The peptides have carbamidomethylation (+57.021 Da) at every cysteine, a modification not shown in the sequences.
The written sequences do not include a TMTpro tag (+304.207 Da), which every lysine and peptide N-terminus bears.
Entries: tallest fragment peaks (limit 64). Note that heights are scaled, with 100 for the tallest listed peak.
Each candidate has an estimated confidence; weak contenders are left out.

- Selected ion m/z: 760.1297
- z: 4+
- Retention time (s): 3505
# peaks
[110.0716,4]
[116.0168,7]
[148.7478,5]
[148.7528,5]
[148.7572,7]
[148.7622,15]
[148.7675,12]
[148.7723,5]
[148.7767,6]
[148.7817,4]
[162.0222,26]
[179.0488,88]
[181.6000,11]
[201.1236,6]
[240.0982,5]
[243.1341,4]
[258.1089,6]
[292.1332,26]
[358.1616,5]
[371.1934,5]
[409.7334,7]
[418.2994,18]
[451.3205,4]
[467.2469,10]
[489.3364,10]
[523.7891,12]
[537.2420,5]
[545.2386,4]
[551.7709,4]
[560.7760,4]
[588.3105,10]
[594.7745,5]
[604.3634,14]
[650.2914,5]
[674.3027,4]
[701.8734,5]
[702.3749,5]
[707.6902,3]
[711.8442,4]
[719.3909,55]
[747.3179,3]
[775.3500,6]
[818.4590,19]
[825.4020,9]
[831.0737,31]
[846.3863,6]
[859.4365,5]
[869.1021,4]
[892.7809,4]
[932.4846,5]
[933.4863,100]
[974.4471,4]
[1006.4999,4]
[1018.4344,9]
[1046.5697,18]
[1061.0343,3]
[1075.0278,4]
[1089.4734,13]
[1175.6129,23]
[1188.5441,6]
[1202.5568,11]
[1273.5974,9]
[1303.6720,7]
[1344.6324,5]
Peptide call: LADDVDLEQVANETHGHVGADLAALC
Estimated confidence: 99%
Modifications: only the fixed ones
Precursor error: +3.7 ppm
Matched intensity: 60%
Backbone bonds with an ion: 14 of 25
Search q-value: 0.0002
Protein's organism: Mus musculus
Peptide ends: one end was not made by the enzyme
Peaks accounted for: 110.0716 [immonium H]; 179.0488 [y1]; 240.0982 [int EQ-H2O]; 243.1341 [int LE]; 258.1089 [int EQ]; 292.1332 [y2]; 358.1616 [int DLE]; 371.1934 [int LEQ]; 418.2994 [b1]; 489.3364 [b2]; 604.3634 [b3]; 719.3909 [b4]; 818.4590 [b5]; 831.0737 [b21+++]; 933.4863 [b6]; 1006.4999 [b16++]; 1046.5697 [b7]; 1075.0278 [b17++]; 1175.6129 [b8]; 1303.6720 [b9]

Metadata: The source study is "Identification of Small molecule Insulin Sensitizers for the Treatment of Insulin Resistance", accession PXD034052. The sample material stems from Mus musculus. The study develops a luminescence-based high-throughput assay for GLUT4 translocation and identifies a small-molecule insulin sensitizer that acts through Unc119 proteins, independently of PPAR. Proteomics samples were TMTpro 16-plex labelled, pooled and fractionated, so each run holds a mix of conditions. Sample details: multiplex: pooled TMTpro-16plex channels of mixed experimental conditions. Digestion: trypsin. Fragment spectra were generated by HCD and measured on Orbitrap Eclipse.